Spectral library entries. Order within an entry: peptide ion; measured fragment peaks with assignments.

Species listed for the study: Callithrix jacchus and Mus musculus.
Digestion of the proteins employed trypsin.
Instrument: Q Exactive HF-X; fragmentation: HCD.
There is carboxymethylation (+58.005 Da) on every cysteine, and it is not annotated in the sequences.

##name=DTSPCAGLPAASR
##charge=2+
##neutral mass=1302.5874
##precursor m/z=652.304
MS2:
101.071=16.2
102.055=14.2
110.071=24.3
112.051=26.1
120.081=24.1
129.102=100.0
136.076=38.3
147.113=29.5
152.057=93.8
171.149=23.0
175.119=30.9 [y1]
185.165=56.0
199.070=19.5 [b2-18]
213.160=31.5
217.082=11.4 [b2]
235.143=35.3
244.165=45.9
259.075=11.3
263.139=11.3
306.047=16.4
386.014=12.6
428.288=11.8
500.748=13.7 [y10^2]
501.278=50.2 [y5]
566.328=18.7
660.329=13.6
671.383=25.1 [y7]
742.418=23.6 [y8]
789.366=12.6
798.916=20.0
841.463=15.8
855.458=13.5
860.412=14.6
903.431=18.0 [y9]
914.477=22.4
915.456=13.3
961.452=24.5
1000.490=22.7 [y10]
1042.547=16.1
1090.503=20.4
END
Certainty: 99%

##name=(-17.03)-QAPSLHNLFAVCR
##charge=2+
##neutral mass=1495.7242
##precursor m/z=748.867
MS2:
110.071=89.6 [imm. H]
120.081=95.2 [imm. F]
129.102=32.3
130.086=17.9
136.075=56.8
147.113=33.0
155.082=12.2 [a2]
157.097=22.3 [int PS-28]
173.128=47.1 [int SL-28]
175.118=46.2 [y1]
185.092=15.1 [int PS]
199.181=13.9
201.123=29.1 [int SL]
204.134=28.6
217.081=12.6
252.108=12.4 [int HN]
283.177=12.3
301.187=100.0
304.198=47.9
336.134=13.5 [y2]
349.151=16.9 [b4-18]
367.160=20.0 [b4]
429.233=12.5
448.258=12.0
506.238=15.9 [y4]
509.247=18.9 [y8^2]
535.284=15.2
562.265=21.6
589.306=18.5 [a6]
617.305=21.1 [b6]
653.309=31.8 [y5]
657.831=13.1 [y11^2]
731.340=27.4 [b7]
766.393=29.9 [y6]
844.420=15.4 [b8]
880.432=83.4 [y7]
961.421=25.8
1017.486=53.3 [y8]
1167.525=15.9
1195.516=18.0
END
Certainty: 99%